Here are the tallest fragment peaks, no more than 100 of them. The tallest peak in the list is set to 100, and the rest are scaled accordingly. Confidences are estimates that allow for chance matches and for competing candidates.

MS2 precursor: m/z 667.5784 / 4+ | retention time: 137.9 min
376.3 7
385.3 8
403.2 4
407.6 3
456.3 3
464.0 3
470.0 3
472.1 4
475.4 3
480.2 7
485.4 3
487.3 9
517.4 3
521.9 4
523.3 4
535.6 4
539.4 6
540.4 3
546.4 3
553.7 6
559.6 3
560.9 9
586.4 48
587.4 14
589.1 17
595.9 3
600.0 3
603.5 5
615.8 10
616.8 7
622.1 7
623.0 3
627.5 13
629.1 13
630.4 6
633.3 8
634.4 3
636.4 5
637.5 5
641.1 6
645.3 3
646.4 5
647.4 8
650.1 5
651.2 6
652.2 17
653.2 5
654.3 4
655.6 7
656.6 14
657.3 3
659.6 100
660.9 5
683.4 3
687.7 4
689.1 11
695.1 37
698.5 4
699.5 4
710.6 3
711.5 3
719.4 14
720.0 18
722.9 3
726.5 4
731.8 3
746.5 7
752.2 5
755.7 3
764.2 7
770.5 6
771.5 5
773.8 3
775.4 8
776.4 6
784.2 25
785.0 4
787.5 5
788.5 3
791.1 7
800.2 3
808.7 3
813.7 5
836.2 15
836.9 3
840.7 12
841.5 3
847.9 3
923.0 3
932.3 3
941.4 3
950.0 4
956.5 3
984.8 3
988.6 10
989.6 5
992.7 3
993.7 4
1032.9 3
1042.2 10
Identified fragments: 376.3 (y1), 487.3 (b2), 539.4 (y2), 540.4 (y2 M+1), 560.9 (y11^3), 586.4 (b3), 587.4 (b3 M+1), 589.1 (y7^2), 615.8 (b8^2), 659.6 (y3-NH3), 683.4 (b4), 695.1 (y14^3), 719.4 (y9^2), 770.5 (b5), 784.2 (y10^2), 840.7 (y11^2), 988.6 (b6), 989.6 (b6 M+1)
Best match: [+229.1629]-QEVPSW[+31.9898]LENM[+15.9949]AYEHHYK[+229.1629]
ID confidence: high
Alternative assignments: n/a
PTMs: a TMT 6/10/11-plex tag on the N-terminus, dioxidation on W6, oxidation on M10 and a TMT 6/10/11-plex tag on K17; Elemental formula: C114[13C]8H177N27[15N]2O36S; Precursor mass error: +0.2 ppm; Cleavages seen: 10 of 16; Residues the ladder does not order: Q1-E2, N9-M10, A11-H15

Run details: This sample is of Homo sapiens origin. Recorded for this sample: run type: fraction series; strain: Jurkat; material: cells; health: T-cell acute lymphoblastic leukemia cell line; time: 4 hours; tmt channels: vehicle (DMSO) x3, ALV1 1 µM, ALV2 1 µM; fraction: 24. Enzyme used for proteolysis: trypsin. Fragment spectra were generated by CID and measured on Orbitrap Fusion Lumos. The fragment scans are low resolution (about ±0.5 m/z).